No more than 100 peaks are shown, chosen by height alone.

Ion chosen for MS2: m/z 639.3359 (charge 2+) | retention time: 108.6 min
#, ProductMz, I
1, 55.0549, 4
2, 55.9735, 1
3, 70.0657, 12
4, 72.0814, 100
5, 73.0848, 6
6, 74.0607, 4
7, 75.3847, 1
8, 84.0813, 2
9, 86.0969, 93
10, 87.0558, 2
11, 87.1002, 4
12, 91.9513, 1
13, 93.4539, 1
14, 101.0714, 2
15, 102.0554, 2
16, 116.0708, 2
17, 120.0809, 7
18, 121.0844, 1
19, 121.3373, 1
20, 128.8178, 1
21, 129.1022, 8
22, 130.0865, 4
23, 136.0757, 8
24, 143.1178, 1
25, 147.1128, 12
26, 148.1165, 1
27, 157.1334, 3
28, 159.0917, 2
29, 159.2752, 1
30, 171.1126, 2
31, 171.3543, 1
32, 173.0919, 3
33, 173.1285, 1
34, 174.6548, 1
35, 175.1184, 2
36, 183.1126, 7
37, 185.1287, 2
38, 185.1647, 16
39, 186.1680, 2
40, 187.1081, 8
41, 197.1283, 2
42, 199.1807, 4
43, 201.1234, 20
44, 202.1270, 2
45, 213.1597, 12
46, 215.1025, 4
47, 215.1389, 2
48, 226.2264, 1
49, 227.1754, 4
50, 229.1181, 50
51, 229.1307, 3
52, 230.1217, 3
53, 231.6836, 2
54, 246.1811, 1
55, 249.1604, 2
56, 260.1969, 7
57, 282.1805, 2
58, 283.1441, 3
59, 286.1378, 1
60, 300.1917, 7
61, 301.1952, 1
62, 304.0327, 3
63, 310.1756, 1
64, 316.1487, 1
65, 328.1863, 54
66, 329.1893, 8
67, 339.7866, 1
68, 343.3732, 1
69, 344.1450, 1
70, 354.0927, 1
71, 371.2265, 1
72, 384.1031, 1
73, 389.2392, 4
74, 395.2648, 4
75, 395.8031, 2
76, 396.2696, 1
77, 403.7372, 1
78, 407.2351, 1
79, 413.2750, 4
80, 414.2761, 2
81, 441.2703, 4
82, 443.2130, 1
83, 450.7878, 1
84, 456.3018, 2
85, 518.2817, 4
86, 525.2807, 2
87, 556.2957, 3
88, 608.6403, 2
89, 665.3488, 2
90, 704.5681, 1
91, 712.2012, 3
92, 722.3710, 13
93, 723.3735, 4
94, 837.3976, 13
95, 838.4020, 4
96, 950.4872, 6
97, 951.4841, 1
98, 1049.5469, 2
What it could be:
* LDVLDGFEEIK [secure, 99%]
Modifications: none
Formula: C58H92N12O20
Calculated monoisotopic mass: 1276.6551 Da
Intensity explained: 81%
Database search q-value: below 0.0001
Protein's organism: Cryptococcus neoformans
Peak identities: 72.0814 (immonium V); 73.0848 (immonium V 13C); 84.0813 (immonium K-NH3); 86.0969 (immonium L/I); 87.1002 (immonium L/I 13C); 102.0554 (immonium E); 120.0809 (immonium F); 121.0844 (immonium F 13C); 129.1022 (y1-H2O); 130.0865 (y1-NH3); 147.1128 (y1); 148.1165 (y1 13C); 185.1647 (internal-VL-CO); 186.1680 (internal-VL-CO 13C); 187.1081 (internal-DV-CO); 201.1234 (a2); 202.1270 (a2 13C); 213.1597 (internal-VL); 215.1025 (internal-DV); 229.1181 (b2); 230.1217 (b2 13C); 260.1969 (y2); 286.1378 (internal-LDG); 300.1917 (a3); 301.1952 (a3 13C); 310.1756 (b3-H2O); 328.1863 (b3); 329.1893 (b3 13C); 371.2265 (y3-H2O); 389.2392 (y3); 413.2750 (a4); 414.2761 (a4 13C); 441.2703 (b4); 443.2130 (internal-DVLD); 518.2817 (y4); 525.2807 (y9^2+); 556.2957 (b5); 665.3488 (y5); 722.3710 (y6); 723.3735 (y6 13C); 837.3976 (y7); 838.4020 (y7 13C); 950.4872 (y8); 951.4841 (y8 13C); 1049.5469 (y9)

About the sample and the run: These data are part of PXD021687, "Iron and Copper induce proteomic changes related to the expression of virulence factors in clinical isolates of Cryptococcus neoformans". Derived from Cryptococcus neoformans VNI. The protease here was trypsin. Instrument | Q Exactive HF.